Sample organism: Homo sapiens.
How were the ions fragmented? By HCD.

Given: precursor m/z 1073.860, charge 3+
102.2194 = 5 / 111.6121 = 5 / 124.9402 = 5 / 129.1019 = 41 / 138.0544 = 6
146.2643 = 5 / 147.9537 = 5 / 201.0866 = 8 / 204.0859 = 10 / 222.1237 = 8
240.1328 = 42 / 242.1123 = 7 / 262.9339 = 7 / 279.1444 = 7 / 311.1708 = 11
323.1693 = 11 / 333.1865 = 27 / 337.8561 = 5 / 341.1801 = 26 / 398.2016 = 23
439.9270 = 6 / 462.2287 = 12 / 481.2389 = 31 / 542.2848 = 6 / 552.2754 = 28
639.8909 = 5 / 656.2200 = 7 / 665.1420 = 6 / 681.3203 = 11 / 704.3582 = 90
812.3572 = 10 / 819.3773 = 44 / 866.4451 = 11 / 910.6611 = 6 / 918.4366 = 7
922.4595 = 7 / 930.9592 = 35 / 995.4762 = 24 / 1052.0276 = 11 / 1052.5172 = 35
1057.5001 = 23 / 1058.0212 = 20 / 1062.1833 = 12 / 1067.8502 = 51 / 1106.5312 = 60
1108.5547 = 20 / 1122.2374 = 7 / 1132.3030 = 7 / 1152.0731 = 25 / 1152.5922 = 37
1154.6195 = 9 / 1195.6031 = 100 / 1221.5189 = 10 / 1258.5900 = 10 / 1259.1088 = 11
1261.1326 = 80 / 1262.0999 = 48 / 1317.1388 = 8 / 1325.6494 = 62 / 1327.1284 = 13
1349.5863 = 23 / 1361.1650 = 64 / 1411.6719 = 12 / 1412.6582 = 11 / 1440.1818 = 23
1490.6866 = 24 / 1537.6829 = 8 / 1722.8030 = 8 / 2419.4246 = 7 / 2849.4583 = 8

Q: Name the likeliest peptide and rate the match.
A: [Gln->pyro-Glu]-QKTGTAEMSSILEERILGADTSVDLEETGR
Posterior probability: 99%

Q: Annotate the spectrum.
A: 201.0866 [AE internal], 222.1237 [b2-H2O], 240.1328 [b2], 323.1693 [b3-H2O], 333.1865 [y3], 341.1801 [b3], 398.2016 [b4], 462.2287 [y4], 481.2389 [b5-H2O], 552.2754 [b6-H2O], 681.3203 [b7-H2O], 704.3582 [y6], 812.3572 [b8-H2O], 819.3773 [y7], 866.4451 [y16 2+], 918.4366 [y8], 922.4595 [y17-NH3 2+], 930.9592 [y17 2+], 995.4762 [y18 2+], 1052.0276 [y19 2+], 1057.5001 [b20 2+], 1067.8502 [precursor-H2O 3+], 1106.5312 [y10], 1108.5547 [y20 2+], 1152.0731 [y21 2+], 1195.6031 [y22 2+], 1258.5900 [b24 2+], 1261.1326 [y23 2+], 1317.1388 [y24-NH3 2+], 1325.6494 [y24 2+], 1349.5863 [y13], 1361.1650 [y25 2+], 1411.6719 [y26 2+], 1440.1818 [y27 2+]

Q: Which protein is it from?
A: ATP synthase F(1) complex subunit alpha, mitochondrial (ATP5F1A, P25705), residues 44 to 73.

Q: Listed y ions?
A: y3, y4, y6, y7, y8, y10, y13, y16, y17, y18, y19, y20, y21, y22, y23, y24, y25, y26 and y27.